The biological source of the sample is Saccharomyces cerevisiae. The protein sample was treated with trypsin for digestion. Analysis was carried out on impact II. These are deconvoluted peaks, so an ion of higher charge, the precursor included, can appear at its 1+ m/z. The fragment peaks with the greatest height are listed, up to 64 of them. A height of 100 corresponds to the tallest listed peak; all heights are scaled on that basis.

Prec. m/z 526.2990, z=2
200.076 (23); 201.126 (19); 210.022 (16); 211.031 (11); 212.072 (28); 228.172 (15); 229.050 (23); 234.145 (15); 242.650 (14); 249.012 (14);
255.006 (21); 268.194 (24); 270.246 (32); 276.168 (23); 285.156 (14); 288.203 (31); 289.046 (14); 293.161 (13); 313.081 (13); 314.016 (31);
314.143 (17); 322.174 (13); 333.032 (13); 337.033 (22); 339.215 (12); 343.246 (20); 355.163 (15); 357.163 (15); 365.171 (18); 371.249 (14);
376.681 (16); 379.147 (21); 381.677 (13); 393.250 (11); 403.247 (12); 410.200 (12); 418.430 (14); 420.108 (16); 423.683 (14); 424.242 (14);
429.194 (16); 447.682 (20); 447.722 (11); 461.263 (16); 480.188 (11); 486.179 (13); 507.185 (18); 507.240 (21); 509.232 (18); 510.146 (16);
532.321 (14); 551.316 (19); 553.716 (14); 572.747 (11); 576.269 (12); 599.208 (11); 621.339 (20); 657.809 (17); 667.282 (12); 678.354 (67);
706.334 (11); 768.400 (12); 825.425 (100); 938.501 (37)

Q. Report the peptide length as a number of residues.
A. A total of 9 residues.

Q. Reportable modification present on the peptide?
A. No, nothing to report.

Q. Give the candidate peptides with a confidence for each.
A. {"ILFGGFEIR": "98%"}

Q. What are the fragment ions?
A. 288.203 y2 +IR; 621.339 y5 +GFE; 678.354 y6 +G; 825.425 y7 +F; 938.501 y8 +L

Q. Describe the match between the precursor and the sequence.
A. The m/z should be 526.3004 in theory, so the error is -2.6 ppm.

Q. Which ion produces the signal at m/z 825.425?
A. The annotation at m/z 825.425 is y7, which stands for the last 7 residues (FGGFEIR), charge 1+.

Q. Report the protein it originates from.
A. Mitochondrial translation factor ATP22 (ATP22, P50273), residues 600 to 608.